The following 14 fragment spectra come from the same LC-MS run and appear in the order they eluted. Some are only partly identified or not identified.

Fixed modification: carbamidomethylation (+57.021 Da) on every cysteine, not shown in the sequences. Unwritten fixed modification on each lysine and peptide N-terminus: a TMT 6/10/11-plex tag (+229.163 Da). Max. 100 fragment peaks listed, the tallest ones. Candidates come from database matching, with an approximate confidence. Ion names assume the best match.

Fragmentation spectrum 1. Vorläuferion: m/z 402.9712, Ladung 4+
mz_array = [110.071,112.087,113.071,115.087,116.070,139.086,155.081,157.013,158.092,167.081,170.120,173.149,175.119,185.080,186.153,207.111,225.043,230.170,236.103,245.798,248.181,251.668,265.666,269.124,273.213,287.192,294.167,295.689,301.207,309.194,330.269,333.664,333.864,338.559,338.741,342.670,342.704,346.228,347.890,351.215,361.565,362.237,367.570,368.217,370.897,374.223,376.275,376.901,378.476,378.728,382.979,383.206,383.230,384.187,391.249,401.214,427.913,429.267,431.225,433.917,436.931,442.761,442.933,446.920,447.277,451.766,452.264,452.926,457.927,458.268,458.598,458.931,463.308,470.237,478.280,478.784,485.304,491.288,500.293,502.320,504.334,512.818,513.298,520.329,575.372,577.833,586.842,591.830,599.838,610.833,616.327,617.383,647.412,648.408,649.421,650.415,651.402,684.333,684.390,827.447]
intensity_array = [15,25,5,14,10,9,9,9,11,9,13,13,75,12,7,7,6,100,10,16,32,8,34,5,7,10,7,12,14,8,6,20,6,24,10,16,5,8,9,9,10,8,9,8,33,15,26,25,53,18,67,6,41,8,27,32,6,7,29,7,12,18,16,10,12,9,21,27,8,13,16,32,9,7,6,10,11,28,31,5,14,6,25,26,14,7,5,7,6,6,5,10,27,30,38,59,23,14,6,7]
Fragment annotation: y1 (175.119), y3 (401.214), b1 (287.192), b2 (374.223), b3^2 (265.666), b5^2 (342.704), b6^3 (347.890), y1-NH3 (158.092), y3-H2O (383.206), y3-NH3 (384.187), y4-H3PO4 (470.237), y6-H3PO4^2 (442.761), y7-H3PO4^2 (491.288), b3-NH3 (513.298), b6-NH3^2 (512.818), a2 (346.228), parent-H3PO4^4 (378.476), imm(R-NH3) (112.087), tag ion (230.170), parent-H3PO4^4+i (378.728)
Putative peptide: GSRPGKS[Phospho]PER (firm, 98%)
Molecular formula: C59[13C]8H116N19[15N]2O22P
Matched intensity: 29%
From protein: Nuclear receptor corepressor 1 (NCOR1, O75376)
Position in protein: 2130-2139
Order not fixed by the main ion series: P4-G5, P8-E9

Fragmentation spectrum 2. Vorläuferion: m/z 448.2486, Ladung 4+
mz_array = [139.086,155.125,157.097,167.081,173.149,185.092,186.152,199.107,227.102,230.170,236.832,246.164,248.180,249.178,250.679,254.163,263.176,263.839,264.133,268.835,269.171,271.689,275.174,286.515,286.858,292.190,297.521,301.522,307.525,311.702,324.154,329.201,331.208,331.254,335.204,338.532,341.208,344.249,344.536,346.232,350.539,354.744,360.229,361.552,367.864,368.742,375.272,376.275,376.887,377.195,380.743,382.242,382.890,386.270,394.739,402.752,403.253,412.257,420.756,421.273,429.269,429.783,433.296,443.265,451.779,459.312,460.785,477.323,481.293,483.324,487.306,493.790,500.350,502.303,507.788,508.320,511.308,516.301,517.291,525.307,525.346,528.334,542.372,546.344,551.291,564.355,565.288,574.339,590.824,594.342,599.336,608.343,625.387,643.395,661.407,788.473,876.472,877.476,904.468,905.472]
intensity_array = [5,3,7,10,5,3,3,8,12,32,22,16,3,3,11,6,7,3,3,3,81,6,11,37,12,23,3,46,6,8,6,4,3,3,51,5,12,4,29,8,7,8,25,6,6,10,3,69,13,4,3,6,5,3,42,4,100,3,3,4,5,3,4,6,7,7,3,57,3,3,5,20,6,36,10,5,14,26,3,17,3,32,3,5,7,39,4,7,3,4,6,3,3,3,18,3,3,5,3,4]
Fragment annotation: y1 (376.275), y2 (477.323), y3 (564.355), y4 (661.407), y4^2 (331.208), b1 (386.270), b2 (542.372), b2^2 (271.689), b4^2 (368.742), b4^3 (246.164), b7^2 (565.288), b7^3 (377.195), y2-H2O (459.312), y3-H2O (546.344), y4-H2O (643.395), b2-NH3 (525.346), b2-NH3^2 (263.176), b3-NH3^2 (311.702), b4-NH3^2 (360.229), b5-H3PO4^2 (403.253), b6-H3PO4^2 (451.779), b7-H3PO4^2 (516.301), b9-H3PO4^2 (608.343), int. PEP (324.154), tag ion (230.170)
Putative peptide: RRPPS[Phospho]PEPSTK (firm, 99%)
Molecular formula: C69[13C]8H131N20[15N]2O24P
Matched intensity: 37%
From protein: Spectrin beta chain, non-erythrocytic 1 (SPTBN1, Q01082)
Position in protein: 2098-2108
Order not fixed by the main ion series: S5-E7

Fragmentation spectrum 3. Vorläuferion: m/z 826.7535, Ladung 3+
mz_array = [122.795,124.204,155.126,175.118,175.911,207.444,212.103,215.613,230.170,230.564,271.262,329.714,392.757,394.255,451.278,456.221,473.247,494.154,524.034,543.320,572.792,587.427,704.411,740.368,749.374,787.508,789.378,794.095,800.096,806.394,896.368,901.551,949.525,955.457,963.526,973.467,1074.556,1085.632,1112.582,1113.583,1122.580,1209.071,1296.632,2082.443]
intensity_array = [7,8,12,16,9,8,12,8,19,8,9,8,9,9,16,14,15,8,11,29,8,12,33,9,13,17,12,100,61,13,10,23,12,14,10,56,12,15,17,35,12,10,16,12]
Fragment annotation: y1 (175.118), y4 (473.247), y7 (789.378), y9 (973.467), b1 (587.427), b3 (787.508), b3^2 (394.255), b4 (901.551), b4^2 (451.278), b6 (1085.632), b6^2 (543.320), y4-NH3 (456.221), y9-H2O (955.457), y14-H3PO4^2 (740.368), b9-H3PO4^2 (704.411), parent-H3PO4^3 (794.095), int. NP (212.103), tag ion (230.170)
Putative peptide: KAENPSPRS[Phospho]PSSQTPNSR (good, 90%)
Molecular formula: C94[13C]8H171N30[15N]2O37P
Matched intensity: 55%
From protein: Denticleless protein homolog (DTL, Q9NZJ0)
Position in protein: 671-688
Order not fixed by the main ion series: A2-E3, P5-S6, P7-S9, P10-S11, S12-T14, P15-S17

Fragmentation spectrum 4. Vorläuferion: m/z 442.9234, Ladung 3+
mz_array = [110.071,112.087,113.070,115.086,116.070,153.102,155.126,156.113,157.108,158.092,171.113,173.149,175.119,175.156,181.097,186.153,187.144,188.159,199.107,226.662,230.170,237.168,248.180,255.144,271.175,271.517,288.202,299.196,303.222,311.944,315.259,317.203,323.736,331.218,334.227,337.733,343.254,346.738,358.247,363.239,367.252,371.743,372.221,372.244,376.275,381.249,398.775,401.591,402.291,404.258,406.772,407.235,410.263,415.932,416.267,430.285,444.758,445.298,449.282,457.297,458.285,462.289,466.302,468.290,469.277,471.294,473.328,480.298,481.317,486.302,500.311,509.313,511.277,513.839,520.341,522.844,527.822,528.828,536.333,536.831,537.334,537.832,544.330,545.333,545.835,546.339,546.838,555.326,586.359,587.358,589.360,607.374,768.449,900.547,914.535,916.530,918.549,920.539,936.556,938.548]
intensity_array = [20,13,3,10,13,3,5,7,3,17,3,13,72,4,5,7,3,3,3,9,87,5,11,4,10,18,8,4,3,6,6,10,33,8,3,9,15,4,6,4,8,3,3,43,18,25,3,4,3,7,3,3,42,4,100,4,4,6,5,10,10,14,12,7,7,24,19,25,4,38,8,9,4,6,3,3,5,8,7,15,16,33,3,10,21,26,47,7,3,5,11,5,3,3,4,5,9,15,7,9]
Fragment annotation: y1 (175.119), y2 (288.202), y4 (486.302), b1 (317.203), b2^2 (337.733), y1-H2O (157.108), y1-NH3 (158.092), y2-NH3 (271.175), y3-NH3 (372.221), y4-H2O (468.290), y4-NH3 (469.277), y5-H3PO4 (555.326), b3-H3PO4^2 (372.244), b5-H3PO4^2 (471.294), b5-H2O^2 (511.277), parent-H3PO4^3 (410.263), imm(R-NH3) (112.087), tag ion (230.170)
Putative peptide: SKS[Phospho]PTLR (firm, 98%)
Molecular formula: C49[13C]8H102N13[15N]2O18P
Matched intensity: 32%
From protein: Serine/threonine-protein kinase PRP4 homolog (PRP4K, Q13523)
Position in protein: 239-245
Order not fixed by the main ion series: P4-T5

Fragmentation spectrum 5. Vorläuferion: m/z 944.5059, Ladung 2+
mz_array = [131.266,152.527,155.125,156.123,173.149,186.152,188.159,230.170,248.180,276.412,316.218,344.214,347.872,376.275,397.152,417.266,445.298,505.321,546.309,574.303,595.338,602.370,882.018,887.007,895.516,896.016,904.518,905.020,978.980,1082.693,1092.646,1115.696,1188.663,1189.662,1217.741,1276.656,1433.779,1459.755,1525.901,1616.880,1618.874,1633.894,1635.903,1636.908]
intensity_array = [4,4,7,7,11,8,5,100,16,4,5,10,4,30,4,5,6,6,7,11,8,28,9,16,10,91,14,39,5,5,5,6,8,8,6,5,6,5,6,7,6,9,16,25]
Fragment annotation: y1 (376.275), y2 (505.321), y3 (602.370), b1 (344.214), b3 (574.303), b7-H3PO4 (1188.663), a1 (316.218), a2 (417.266), a3 (546.309), parent-H3PO4^2 (895.516), tag ion (230.170), b7-H3PO4+i (1189.662)
Putative peptide: NTETSKS[Phospho]PEK (fair, 70%) or NTETS[Phospho]KSPEK (speculative, 20%) or NTET[Phospho]SKSPEK (speculative, 5%)
The peaks do not settle the modification site.
From protein: AP-3 complex subunit delta-1 (AP3D1, O14617)
Position in protein: 823-832

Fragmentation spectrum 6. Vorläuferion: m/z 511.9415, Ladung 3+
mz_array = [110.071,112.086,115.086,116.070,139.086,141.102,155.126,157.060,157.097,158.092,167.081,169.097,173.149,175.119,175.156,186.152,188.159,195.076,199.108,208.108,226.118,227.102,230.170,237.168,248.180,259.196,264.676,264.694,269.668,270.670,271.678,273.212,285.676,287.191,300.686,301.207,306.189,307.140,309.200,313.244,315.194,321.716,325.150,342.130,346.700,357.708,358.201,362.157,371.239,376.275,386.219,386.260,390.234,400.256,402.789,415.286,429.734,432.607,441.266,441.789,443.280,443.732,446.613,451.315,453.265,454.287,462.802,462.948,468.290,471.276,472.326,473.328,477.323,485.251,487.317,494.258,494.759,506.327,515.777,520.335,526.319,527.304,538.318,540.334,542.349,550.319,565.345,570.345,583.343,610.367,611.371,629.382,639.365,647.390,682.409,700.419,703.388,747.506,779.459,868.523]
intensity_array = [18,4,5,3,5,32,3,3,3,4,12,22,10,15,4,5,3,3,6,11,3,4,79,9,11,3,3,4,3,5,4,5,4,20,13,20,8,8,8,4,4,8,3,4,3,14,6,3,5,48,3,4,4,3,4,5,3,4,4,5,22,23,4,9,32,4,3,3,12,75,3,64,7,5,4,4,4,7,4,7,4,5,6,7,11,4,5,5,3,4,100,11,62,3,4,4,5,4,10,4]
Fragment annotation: y1 (376.275), y2 (473.328), y2^2 (237.168), b1 (287.191), b3 (471.276), b5 (639.365), y3-H3PO4 (542.349), y3-H3PO4^2 (271.678), y4-H3PO4 (629.382), y4-H3PO4^2 (315.194), y5-H3PO4 (700.419), b3-H2O (453.265), b4-H2O (550.319), a1 (259.196), a3 (443.280), a5 (611.371), tag ion (230.170)
Putative peptide: GPSPAPASS[Phospho]PK (good, 95%)
Molecular formula: C59[13C]8H111N14[15N]2O22P
Matched intensity: 51%
From protein: Splicing factor, arginine/serine-rich 19 (SCAF1, Q9H7N4)
Position in protein: 717-727
Order not fixed by the main ion series: P2-S3, P4-A5, P6-S9

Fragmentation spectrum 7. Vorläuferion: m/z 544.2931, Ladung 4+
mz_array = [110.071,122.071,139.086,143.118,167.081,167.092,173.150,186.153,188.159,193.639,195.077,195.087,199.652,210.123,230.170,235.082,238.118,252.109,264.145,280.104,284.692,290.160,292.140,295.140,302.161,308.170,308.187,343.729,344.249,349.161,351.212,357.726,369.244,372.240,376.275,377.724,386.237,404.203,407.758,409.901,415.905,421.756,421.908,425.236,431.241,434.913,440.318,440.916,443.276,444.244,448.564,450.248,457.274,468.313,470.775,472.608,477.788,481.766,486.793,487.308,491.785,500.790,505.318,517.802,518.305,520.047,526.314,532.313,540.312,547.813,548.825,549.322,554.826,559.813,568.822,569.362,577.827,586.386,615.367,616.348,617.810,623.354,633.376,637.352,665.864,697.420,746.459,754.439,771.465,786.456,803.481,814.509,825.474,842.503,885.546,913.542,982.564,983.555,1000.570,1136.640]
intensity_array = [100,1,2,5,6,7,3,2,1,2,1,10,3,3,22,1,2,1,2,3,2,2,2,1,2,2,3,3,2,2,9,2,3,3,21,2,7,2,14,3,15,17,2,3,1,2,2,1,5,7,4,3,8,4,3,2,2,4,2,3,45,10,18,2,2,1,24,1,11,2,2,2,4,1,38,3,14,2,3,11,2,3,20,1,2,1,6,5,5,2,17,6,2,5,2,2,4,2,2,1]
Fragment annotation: y1 (376.275), y2 (505.318), y3 (633.376), y4 (746.459), y5 (803.481), y6^2 (470.775), y8^2 (547.813), b1^2 (193.639), b3 (586.386), b4^2 (357.726), b5 (771.465), b5^2 (386.237), b6 (842.503), b6^2 (421.756), b7 (913.542), b7^2 (457.274), b10^2 (617.810), y2-H2O (487.308), y3-H2O (615.367), y3-NH3 (616.348), y3-H2O^2 (308.187), y5-NH3 (786.456), b2-NH3 (468.313), b3-NH3 (569.362), b3-H2O^2 (284.692), b4-NH3 (697.420), b5-NH3 (754.439), b5-NH3^2 (377.724), b6-NH3 (825.474), b8-H3PO4 (982.564), b8-H3PO4^2 (491.785), b9-H3PO4^2 (540.312), b10-H3PO4 (1136.640), b10-H3PO4^2 (568.822), b11-H3PO4^2 (637.352), b12-H3PO4^2 (665.864), a6 (814.509), a7 (885.546), int. GH-CO (167.092), int. GH (195.087), int. GHG (252.109), int. PGH (292.140), int. HGI (308.170), int. PGHG (349.161), imm(H) (110.071), tag ion (230.170)
Putative peptide: RVTQGAAS[Phospho]PGHGIQEK (firm, 99%)
Molecular formula: C84[13C]8H155N26[15N]2O30P
Matched intensity: 68%
From protein: Sp110 nuclear body protein (SP110, Q9HB58)
Position in protein: 373-388
Order not fixed by the main ion series: V2-T3, P9-G10

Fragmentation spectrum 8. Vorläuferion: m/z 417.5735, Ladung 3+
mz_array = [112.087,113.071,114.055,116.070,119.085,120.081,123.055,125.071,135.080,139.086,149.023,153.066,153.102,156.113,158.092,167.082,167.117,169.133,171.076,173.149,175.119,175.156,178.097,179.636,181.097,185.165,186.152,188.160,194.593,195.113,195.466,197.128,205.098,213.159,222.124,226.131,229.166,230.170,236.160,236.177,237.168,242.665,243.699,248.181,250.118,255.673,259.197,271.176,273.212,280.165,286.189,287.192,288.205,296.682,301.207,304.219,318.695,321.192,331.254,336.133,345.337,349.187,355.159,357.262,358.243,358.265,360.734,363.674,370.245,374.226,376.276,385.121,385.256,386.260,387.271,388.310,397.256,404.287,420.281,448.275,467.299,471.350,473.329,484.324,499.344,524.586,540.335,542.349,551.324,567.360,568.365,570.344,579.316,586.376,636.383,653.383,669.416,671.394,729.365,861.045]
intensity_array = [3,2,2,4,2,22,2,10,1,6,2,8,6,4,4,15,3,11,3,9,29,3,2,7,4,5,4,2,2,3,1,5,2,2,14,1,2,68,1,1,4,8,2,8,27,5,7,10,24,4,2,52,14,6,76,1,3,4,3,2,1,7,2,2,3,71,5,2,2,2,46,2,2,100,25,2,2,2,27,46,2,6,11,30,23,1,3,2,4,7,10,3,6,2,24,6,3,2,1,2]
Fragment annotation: y1 (175.119), y2 (288.205), y3 (387.271), y4 (484.324), y4^2 (242.665), b1 (287.192), b2 (386.260), b3 (499.344), b4 (586.376), y1-NH3 (158.092), y2-NH3 (271.176), y3-NH3 (370.245), y4-NH3 (467.299), y5-H3PO4 (567.360), b4-H2O (568.365), b5-H3PO4 (669.416), a1 (259.197), a2 (358.265), a3 (471.350), imm(R-NH3) (112.087), tag ion (230.170)
Putative peptide: GVIST[Phospho]PVIR (firm, 98%)
Molecular formula: C50[13C]4H97N13[15N]O17P
Matched intensity: 46%
From protein: Constitutive coactivator of PPAR-gamma-like protein 1 (FAM120A, Q9NZB2)
Position in protein: 987-995
Order not fixed by the main ion series: none

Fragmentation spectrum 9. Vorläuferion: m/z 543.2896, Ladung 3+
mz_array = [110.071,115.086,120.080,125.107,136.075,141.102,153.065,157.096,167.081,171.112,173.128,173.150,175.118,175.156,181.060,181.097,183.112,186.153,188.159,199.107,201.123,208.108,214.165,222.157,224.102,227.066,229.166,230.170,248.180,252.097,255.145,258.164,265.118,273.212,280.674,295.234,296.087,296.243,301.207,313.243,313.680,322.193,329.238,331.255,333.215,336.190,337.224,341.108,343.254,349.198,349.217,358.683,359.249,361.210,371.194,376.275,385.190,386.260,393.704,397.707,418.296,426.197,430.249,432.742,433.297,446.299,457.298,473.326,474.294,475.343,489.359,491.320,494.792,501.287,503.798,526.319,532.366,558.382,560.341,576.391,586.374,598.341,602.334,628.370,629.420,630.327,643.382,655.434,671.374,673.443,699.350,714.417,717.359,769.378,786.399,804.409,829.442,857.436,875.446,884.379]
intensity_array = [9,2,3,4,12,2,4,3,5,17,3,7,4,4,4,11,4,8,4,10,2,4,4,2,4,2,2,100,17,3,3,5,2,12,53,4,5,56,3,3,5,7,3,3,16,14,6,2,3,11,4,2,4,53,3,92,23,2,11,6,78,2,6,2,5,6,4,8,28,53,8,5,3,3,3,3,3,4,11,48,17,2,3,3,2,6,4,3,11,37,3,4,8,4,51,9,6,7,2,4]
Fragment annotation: y1 (376.275), y2 (475.343), y3 (576.391), y4 (673.443), y4^2 (337.224), b1 (361.210), b2 (474.294), b5 (884.379), y1-NH3 (359.249), y3-H2O (558.382), y4-H2O (655.434), b4-H3PO4 (671.374), b5-H3PO4 (786.399), b6-H3PO4 (857.436), a1 (333.215), a2 (446.299), tag ion (230.170)
Putative peptide: MLS[Phospho]QDAPTVK (firm, 99%)
Molecular formula: C62[13C]8H121N14[15N]2O23PS
Matched intensity: 46%
From protein: Nibrin (NBN, O60934)
Position in protein: 395-404
Order not fixed by the main ion series: S3-D5

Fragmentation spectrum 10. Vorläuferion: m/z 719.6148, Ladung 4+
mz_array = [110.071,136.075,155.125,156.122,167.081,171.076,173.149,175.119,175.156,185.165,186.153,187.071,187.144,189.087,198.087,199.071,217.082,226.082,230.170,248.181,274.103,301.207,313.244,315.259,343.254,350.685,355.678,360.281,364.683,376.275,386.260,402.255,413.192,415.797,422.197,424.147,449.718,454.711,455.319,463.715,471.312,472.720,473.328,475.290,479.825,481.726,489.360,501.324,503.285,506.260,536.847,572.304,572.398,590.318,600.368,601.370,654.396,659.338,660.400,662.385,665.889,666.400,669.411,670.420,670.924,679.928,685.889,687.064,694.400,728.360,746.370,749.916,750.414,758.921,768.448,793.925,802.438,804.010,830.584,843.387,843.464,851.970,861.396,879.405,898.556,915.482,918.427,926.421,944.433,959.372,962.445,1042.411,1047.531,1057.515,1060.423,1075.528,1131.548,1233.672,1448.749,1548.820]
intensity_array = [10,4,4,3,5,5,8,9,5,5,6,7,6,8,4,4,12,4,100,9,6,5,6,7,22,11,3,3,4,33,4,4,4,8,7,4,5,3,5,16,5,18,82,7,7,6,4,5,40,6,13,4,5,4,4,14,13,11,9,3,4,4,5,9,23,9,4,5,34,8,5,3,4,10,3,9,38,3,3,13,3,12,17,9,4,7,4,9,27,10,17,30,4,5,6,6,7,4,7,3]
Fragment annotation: y1 (376.275), y2 (473.328), y3 (830.584), y3^2 (415.797), y4^2 (479.825), y5^2 (536.847), y6^2 (601.370), y7^2 (665.889), y8^2 (694.400), y9^2 (758.921), y10^2 (802.438), y11^2 (851.970), b1 (343.254), b2 (503.285), b3 (590.318), b6 (959.372), b7 (1060.423), y2-H2O (455.319), y4-NH3^2 (471.312), y8-NH3^2 (685.889), y9-H2O^2 (749.916), y9-NH3^2 (750.414), y10-NH3^2 (793.925), y11-NH3^2 (843.464), b3-H2O (572.304), b4-H3PO4 (659.338), b5-H3PO4 (746.370), b6-H3PO4 (861.396), b7-H3PO4 (962.445), b7-H2O (1042.411), b8-H3PO4 (1075.528), a1 (315.259), a2 (475.290), int. EG (187.071), int. DT-CO (189.087), int. DT-H2O (199.071), int. DT (217.082), int. SEG (274.103), int. NQK (600.368), tag ion (230.170)
Putative peptide: LCSS[Phospho]SDTLVSEGEENQKPK (tentative, 50%) or LCSSS[Phospho]DTLVSEGEENQKPK (tentative, 40%) or LCS[Phospho]SSDTLVSEGEENQKPK (speculative, 5%)
The peaks do not settle the modification site.
From protein: Protein FAM83B (FAM83B, Q5T0W9)
Position in protein: 800-818

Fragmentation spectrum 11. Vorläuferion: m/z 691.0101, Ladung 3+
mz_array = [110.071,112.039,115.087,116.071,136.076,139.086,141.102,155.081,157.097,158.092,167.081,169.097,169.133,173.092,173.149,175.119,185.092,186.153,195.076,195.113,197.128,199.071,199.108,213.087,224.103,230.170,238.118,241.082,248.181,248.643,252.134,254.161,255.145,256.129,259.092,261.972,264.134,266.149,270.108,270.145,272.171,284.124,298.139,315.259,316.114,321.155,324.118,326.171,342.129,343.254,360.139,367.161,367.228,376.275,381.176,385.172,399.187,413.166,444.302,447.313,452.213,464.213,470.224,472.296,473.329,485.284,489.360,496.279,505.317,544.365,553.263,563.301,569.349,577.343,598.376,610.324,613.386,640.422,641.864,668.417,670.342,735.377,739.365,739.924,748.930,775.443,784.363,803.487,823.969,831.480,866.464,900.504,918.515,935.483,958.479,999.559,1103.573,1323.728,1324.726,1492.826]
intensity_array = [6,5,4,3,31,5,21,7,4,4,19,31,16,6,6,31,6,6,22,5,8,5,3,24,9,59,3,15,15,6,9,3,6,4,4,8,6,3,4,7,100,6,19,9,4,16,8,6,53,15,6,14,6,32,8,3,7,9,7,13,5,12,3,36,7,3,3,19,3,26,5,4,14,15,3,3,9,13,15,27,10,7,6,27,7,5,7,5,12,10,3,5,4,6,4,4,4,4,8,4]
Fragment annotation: y1 (175.119), y2 (272.171), y7 (735.377), b1 (343.254), b2 (472.296), b3 (569.349), b4 (668.417), b5 (831.480), b6 (918.515), y1-NH3 (158.092), y2-H2O (254.161), y2-NH3 (255.145), y10-H3PO4 (958.479), b6-H2O (900.504), a1 (315.259), a2 (444.302), a4 (640.422), a5 (803.487), int. PPG (252.134), int. PGD (270.108), int. EPV (326.171), int. PPGD (367.161), int. PPPGD (464.213), imm(Y) (136.076), tag ion (230.170)
Putative peptide: LEPVYSPPGS[Phospho]PPPGDPR (good, 95%)
Molecular formula: C88[13C]4H141N21[15N]O30P
Matched intensity: 38%
From protein: Ribosomal protein S6 kinase alpha-4 (RPS6KA4, O75676)
Position in protein: 338-354
Order not fixed by the main ion series: P7-S10, P11-D15

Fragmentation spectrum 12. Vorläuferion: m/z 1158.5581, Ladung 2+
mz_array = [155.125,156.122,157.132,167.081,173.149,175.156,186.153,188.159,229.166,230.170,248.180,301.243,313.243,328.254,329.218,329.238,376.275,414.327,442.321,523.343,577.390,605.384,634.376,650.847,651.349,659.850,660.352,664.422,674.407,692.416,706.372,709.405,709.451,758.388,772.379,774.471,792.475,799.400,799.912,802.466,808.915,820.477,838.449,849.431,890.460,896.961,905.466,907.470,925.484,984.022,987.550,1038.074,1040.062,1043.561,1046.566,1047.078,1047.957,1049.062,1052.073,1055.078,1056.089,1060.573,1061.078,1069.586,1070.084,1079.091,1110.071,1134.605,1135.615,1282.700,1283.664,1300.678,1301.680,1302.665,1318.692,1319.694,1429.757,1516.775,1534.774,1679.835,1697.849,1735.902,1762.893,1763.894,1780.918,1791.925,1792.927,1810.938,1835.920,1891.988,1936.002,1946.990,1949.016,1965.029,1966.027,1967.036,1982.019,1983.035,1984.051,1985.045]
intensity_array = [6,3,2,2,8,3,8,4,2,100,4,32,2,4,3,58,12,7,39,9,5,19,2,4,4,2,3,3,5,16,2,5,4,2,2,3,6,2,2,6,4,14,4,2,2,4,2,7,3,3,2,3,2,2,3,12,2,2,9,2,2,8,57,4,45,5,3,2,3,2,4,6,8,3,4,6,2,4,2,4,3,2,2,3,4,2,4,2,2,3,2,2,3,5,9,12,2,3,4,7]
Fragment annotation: y1 (376.275), y2 (523.343), y4 (709.405), y5 (838.449), b1 (329.238), b2 (442.321), b3 (605.384), b4 (772.379), y3-H2O (634.376), y6-H3PO4 (907.470), y8-H3PO4 (1134.605), y10-H3PO4 (1318.692), y10-H3PO4^2 (659.850), b4-H3PO4 (674.407), b5-H3PO4 (802.466), a1 (301.243), a2 (414.327), a3 (577.390), tag ion (230.170), y8-H3PO4+i (1135.615)
Putative peptide: VIYS[Phospho]QPSARS[Phospho]EGEFK (tentative, 45%) or VIYSQPS[Phospho]ARS[Phospho]EGEFK (tentative, 40%) or VIYS[Phospho]QPS[Phospho]ARSEGEFK (speculative, 10%)
The peaks do not settle the modification site.
From protein: Junctional adhesion molecule A (F11R, Q9Y624)
Position in protein: 278-292

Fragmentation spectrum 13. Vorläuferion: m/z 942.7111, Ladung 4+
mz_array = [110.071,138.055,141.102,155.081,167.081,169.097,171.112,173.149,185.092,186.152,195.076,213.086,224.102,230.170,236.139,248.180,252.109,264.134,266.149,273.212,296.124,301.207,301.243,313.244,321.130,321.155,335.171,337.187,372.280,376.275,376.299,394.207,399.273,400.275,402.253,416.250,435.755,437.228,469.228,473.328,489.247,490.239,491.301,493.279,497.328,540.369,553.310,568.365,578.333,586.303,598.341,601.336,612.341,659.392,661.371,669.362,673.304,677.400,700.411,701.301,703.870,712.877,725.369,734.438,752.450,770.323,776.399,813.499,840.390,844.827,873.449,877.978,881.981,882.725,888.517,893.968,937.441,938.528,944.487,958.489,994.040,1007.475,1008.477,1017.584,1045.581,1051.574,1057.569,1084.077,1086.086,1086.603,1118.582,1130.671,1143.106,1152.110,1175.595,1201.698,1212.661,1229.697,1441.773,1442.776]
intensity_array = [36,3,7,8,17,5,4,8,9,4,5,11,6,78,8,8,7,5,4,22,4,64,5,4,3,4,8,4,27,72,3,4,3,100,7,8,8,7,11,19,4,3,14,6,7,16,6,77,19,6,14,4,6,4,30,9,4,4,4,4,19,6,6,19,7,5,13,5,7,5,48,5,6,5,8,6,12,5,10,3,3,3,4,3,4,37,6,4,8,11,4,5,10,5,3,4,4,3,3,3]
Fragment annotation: y1 (376.275), y2 (491.301), y3 (578.333), y4 (725.369), y5 (840.390), y6 (937.441), y6^2 (469.228), y7 (1008.477), b1 (301.207), b2 (400.275), b3 (497.328), b4 (568.365), y4-CH4SO (661.371), y5-CH4SO (776.399), y6-CH4SO (873.449), y6-CH4SO^2 (437.228), y7-CH4SO (944.487), y8-CH4SO (1057.569), b6-H3PO4 (734.438), b8-H3PO4 (888.517), b10-H3PO4 (1086.603), b11-H3PO4^2 (612.341), b12-H3PO4^2 (669.362), a1 (273.212), a2 (372.280), a4 (540.369), int. PA-CO (141.102), int. PG (155.081), int. PA (169.097), int. LG (171.112), int. PD-CO (185.092), int. PD (213.086), int. HN (252.109), int. PAP (266.149), int. PPAA (337.187), int. PPAAG (394.207), int. PGPTH (490.239), int. PPAAGV (493.279), int. PELGR (553.310), imm(H) (110.071), tag ion (230.170)
Putative peptide: AVPAPS[Phospho]PGPTHNS[Phospho]PELGRPPAAGVLAPDM[Oxidation]SDK (good, 90%) or AVPAPSPGPT[Phospho]HNS[Phospho]PELGRPPAAGVLAPDM[Oxidation]SDK (speculative, 5%)
The peaks do not settle the modification site.
Molecular formula: C152[13C]8H259N41[15N]2O55P2S
Matched intensity: 69%
From protein: Protein FAM83H (FAM83H, Q6ZRV2)
Position in protein: 1056-1087
Order not fixed by the main ion series: P5-L25

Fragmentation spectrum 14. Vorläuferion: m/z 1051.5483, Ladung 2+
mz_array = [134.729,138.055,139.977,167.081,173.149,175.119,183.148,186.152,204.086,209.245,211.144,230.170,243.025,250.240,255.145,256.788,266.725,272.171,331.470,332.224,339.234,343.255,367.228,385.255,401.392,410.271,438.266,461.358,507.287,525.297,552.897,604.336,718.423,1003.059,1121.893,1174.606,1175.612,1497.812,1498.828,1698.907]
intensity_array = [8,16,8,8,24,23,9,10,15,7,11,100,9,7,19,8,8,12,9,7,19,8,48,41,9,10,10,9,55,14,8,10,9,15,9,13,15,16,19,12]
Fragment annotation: y1 (175.119), y2 (272.171), y3 (385.255), y10 (1174.606), b1 (367.228), b2 (438.266), y2-NH3 (255.145), b3-H3PO4 (507.287), b4-H3PO4 (604.336), a1 (339.234), a2 (410.271), int. PI-CO (183.148), int. PI (211.144), tag ion (230.170), y10+i (1175.612)
Putative peptide: HAS[Phospho]PILPITEFSDIPR (firm, 99%)
Molecular formula: C90[13C]4H150N22[15N]O29P
Matched intensity: 59%
From protein: Lamina-associated polypeptide 2, isoforms beta/gamma (TMPO, P42167)
Position in protein: 304-319
Order not fixed by the main ion series: S3-L6, P7-D13

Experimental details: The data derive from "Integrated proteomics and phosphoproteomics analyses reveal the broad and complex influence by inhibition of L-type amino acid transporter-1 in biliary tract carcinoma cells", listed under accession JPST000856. This one is from Homo sapiens. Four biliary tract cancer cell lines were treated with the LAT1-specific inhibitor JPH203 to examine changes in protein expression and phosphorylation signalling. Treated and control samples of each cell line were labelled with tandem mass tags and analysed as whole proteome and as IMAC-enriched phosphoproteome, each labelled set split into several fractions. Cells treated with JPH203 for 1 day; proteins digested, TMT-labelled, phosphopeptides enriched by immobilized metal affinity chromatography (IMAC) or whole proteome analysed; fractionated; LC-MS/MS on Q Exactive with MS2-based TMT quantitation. Conditions of this sample: strain: HuCCT1; material: biliary tract cancer cells; extract: IMAC phosphopeptide enrichment. The proteins underwent trypsin digestion. Source instrument: Q Exactive.